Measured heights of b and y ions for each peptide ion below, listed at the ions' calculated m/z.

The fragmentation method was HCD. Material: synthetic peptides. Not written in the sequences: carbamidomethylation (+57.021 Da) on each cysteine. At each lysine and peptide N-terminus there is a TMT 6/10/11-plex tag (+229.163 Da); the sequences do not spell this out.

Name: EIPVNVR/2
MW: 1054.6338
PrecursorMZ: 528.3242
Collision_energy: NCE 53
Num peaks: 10
175.12 50 y(1)
274.19 7 y(2)
359.21 100 b(1)
388.23 4 y(3)
472.30 64 b(2)
487.30 2 y(4)
569.35 7 b(3)
584.35 5 y(5)
668.42 2 b(4)
697.44 2 y(6)

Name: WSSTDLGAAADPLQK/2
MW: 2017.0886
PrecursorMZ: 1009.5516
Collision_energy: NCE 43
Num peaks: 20
376.28 100 y(1)
416.25 75 b(1)
503.28 34 b(2)
504.33 52 y(2)
590.31 20 b(3)
617.42 14 y(3)
664.37 3 y(11)²⁺
691.36 10 b(4)
714.47 100 y(4)
806.39 86 b(5)
829.50 4 y(5)
900.54 3 y(6)
919.47 10 b(6)
971.57 2 y(7)
976.49 21 b(7)
1047.53 13 b(8)
1099.63 1 y(9)
1118.57 6 b(9)
1189.61 2 b(10)
1304.63 6 b(11)

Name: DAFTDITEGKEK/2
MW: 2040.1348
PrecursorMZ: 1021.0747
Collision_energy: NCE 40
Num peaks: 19
345.20 80 b(1)
376.28 46 y(1)
416.23 52 b(2)
505.32 18 y(2)
563.30 36 b(3)
631.89 11 y(7)²⁺
664.35 13 b(4)
739.93 5 y(9)²⁺
779.38 100 b(5)
848.98 11 y(11)²⁺
862.58 8 y(3)
892.46 19 b(6)
919.60 38 y(4)
1048.64 11 y(5)
1122.55 12 b(8)
1149.69 27 y(6)
1262.77 21 y(7)
1377.80 9 y(8)
1478.85 9 y(9)

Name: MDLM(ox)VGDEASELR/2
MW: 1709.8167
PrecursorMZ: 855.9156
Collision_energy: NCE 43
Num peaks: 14
175.12 48 y(1)
288.20 52 y(2)
361.21 21 b(1)
417.25 7 y(3)
476.24 100 b(2)
504.28 4 y(4)
575.31 17 y(5)
589.32 28 b(3)
704.36 34 y(6)
736.36 6 b(4)
819.38 2 y(7)
835.43 1 b(5)
876.41 5 y(8)
975.47 5 y(9)

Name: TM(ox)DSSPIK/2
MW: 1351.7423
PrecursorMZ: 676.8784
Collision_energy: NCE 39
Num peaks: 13
331.22 39 b(1)
376.28 90 y(1)
478.25 4 b(2)
489.36 6 y(2)
586.41 100 y(3)
593.28 21 b(3)
673.44 28 y(4)
680.31 6 b(4)
760.48 71 y(5)
767.34 10 b(5)
875.50 14 y(6)
977.48 6 b(7)
1022.54 2 y(7)

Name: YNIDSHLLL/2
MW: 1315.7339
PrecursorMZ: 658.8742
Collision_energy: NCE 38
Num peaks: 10
245.19 4 y(2)
393.23 4 b(1)
480.24 60 b(6)²⁺
507.28 11 b(2)
536.78 9 b(7)²⁺
593.33 1 b(8)²⁺
620.36 8 b(3)
735.39 55 b(4)
822.42 100 b(5)
959.48 10 b(6)

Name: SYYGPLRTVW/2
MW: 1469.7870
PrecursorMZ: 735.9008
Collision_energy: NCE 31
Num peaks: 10
317.20 50 b(1)
480.27 50 b(2)
533.80 75 b(7)²⁺
584.32 50 b(8)²⁺
633.86 100 b(9)²⁺
700.35 75 b(4)
828.47 50 y(7)
910.49 25 b(6)
991.54 50 y(8)
1154.60 50 y(9)

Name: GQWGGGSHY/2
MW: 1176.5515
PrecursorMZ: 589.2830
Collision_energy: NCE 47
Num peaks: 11
182.08 2 y(1)
287.19 40 b(1)
319.14 24 y(2)
415.25 100 b(2)
520.22 2 y(5)
577.24 3 y(6)
601.33 31 b(3)
658.35 37 b(4)
715.37 50 b(5)
772.39 53 b(6)
859.43 10 b(7)

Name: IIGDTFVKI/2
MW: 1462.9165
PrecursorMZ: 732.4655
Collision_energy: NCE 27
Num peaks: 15
343.25 100 b(1)
456.34 47 b(2)
489.36 28 y(2)
513.36 9 b(3)
588.43 14 y(3)
628.39 92 b(4)
666.92 93 b(8)²⁺
729.43 10 b(5)
735.50 13 y(4)
836.54 72 y(5)
876.50 10 b(6)
951.57 8 y(6)
975.57 15 b(7)
1008.59 37 y(7)
1121.68 52 y(8)

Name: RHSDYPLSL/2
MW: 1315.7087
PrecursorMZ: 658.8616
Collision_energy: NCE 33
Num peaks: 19
110.07 1 immonium H
132.10 4 y(1)
219.13 21 y(2)
332.22 2 y(3)
363.20 100 b(4)²⁺
386.27 9 b(1)
429.27 21 y(4)
444.73 46 b(5)²⁺
493.26 93 b(6)²⁺
523.33 2 b(2)
549.80 83 b(7)²⁺
592.33 22 y(5)
593.31 46 b(8)²⁺
610.36 3 b(3)
707.36 3 y(6)
725.39 59 b(4)
888.45 23 b(5)
931.45 2 y(8)
1098.59 7 b(7)

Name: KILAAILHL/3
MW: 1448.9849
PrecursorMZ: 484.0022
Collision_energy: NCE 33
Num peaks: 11
269.16 26 y(2)
294.22 1 b(1)²⁺
350.76 2 b(2)²⁺
382.24 2 y(3)
407.30 4 b(3)²⁺
442.82 11 b(4)²⁺
478.34 69 b(5)²⁺
534.88 100 b(6)²⁺
591.42 67 b(7)²⁺
955.67 3 b(5)
1068.75 2 b(6)